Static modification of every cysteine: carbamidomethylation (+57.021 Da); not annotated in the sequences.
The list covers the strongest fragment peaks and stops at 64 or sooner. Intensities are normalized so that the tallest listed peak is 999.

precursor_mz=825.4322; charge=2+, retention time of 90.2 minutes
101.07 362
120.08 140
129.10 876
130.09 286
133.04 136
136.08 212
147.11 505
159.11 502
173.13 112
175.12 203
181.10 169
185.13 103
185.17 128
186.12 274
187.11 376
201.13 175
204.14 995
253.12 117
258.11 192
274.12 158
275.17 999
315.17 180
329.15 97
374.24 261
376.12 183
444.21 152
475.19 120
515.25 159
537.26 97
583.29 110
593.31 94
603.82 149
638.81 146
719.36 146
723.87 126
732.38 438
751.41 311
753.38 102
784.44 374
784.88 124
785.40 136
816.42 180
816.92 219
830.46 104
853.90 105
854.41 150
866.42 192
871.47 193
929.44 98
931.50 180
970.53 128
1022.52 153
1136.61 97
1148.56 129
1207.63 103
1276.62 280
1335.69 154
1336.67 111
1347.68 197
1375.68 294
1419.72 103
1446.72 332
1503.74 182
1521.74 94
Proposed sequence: SVQEALRFGCQVAGK
Conf.: very high
PTMs: only the fixed ones
Monoisotopic mass: 1648.8355 Da
Error: +8.7 ppm
Explained intensity: 73%
Bonds covered: 12 of 14
Organism: Homo sapiens
Order not shown by the fragments: S1-V2, G9-C10
Peaks accounted for:
| m/z | ion |
|---|---|
| 275.17 | y3+ |
| 204.14 | y2+ |
| 129.10 | y1-H2O+ |
| 147.11 | y1+ |
| 159.11 | a2+ |
| 732.38 | y13++ |
| 187.11 | b2+ |
| 784.44 | b7+ |
| 101.07 | Imm-Q |
| 1446.72 | b13+ |
| 1375.68 | b12+ |
| 130.09 | y1-NH3+ |
| 1276.62 | b11+ |
| 186.12 | y2-H2O+ |
| 374.24 | y4+ |
| 816.92 | parent-NH3++ |
| 1347.68 | a12+ |
| 258.11 | int(QE) |
| 866.42 | y8+ |
| 1503.74 | b14+ |
| 816.42 | parent-H2O++ |
| 315.17 | b3+ |
| 931.50 | b8+ |
| 515.25 | b5+ |
| 1335.69 | y12+ |
| 1022.52 | y9+ |
| 444.21 | b4+ |
| 603.82 | y11++ |
| 638.81 | b11++ |
| 719.36 | y7+ |
| 120.08 | Imm-F |
| 133.04 | Imm-C(cam) |
| 1148.56 | b10+ |
| 723.87 | b13++ |
| 185.13 | int(AL) |
| 329.15 | int(QEA) |

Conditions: Sample origin: Homo sapiens. Sample details: method: Q Exactive, LC-MS/MS. The protease used was trypsin. Ions fragmented via HCD.